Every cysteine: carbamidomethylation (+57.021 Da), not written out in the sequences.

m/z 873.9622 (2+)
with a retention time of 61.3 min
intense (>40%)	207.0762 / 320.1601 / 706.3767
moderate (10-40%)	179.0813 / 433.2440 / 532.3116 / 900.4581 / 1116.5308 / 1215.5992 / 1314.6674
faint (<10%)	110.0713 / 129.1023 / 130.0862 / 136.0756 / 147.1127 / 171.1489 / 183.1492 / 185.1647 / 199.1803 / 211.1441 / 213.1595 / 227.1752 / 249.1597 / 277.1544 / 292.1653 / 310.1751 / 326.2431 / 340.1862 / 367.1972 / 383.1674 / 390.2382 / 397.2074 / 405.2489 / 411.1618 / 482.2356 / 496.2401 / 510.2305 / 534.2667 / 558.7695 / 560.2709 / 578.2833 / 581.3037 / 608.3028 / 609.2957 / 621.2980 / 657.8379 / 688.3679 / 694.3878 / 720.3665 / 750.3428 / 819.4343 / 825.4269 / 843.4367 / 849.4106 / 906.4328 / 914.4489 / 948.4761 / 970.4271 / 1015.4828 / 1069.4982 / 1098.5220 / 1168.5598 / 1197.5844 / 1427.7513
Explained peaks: y1 +K = 147.1127, y2 +Y = 310.1751, y3 +G = 367.1972, y4 +E = 496.2401, y6 +PL = 706.3767, y7 +H = 843.4367, y8 +G = 900.4581, y9 +D = 1015.4828, y10 +T = 1116.5308, y10(2+) = 558.7695, y11 +V = 1215.5992, y11(2+) = 608.3028, y12 +V = 1314.6674, y12(2+) = 657.8379, y13 +I = 1427.7513, b1 +[Carbamyl]-Y = 207.0762, b2 +L = 320.1601, b3 +I = 433.2440, b4 +V = 532.3116, y1-H2O = 129.1023, y1-NH3 = 130.0862, y6-H2O = 688.3679, y7-H2O = 825.4269, y10-H2O = 1098.5220, y11-H2O = 1197.5844, a1 = 179.0813, a2 = 292.1653, a3 = 405.2489, internal PL-CO = 183.1492, internal IV-CO = 185.1647, internal LI-CO = 199.1803, internal PL = 211.1441, internal IV = 213.1595, internal LI = 227.1752, internal LIV = 326.2431, internal PLE = 340.1862, internal PLEG = 397.2074, internal TDGH = 411.1618, internal PLEGY = 560.2709, immonium H = 110.0713, immonium Y = 136.0756
Peptide: [Carbamyl]-YLIVVTDGHPLEGYK (0.99)
Molecular formula: C81H123N19O24 | Mass error: +6.3 ppm | Explained intensity: 87% | Backbone bonds with an ion: 13 of 14 | Protein match: Collagen alpha-1(VI) chain (COL6A1, P12109) | Residues: 152-166 | Species: Homo sapiens | Precursor neutral mass: 1745.910 Da

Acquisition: The material is from Homo sapiens. Conditions of this sample: clinical group: histologically normal; time: adult; material: lung; extract: basic reversed-phase peptide fractionation; method: basic reversed-phase fractionation, LTQ Orbitrap Velos; fraction: 14. Digestion protease: trypsin. Frag. method: HCD.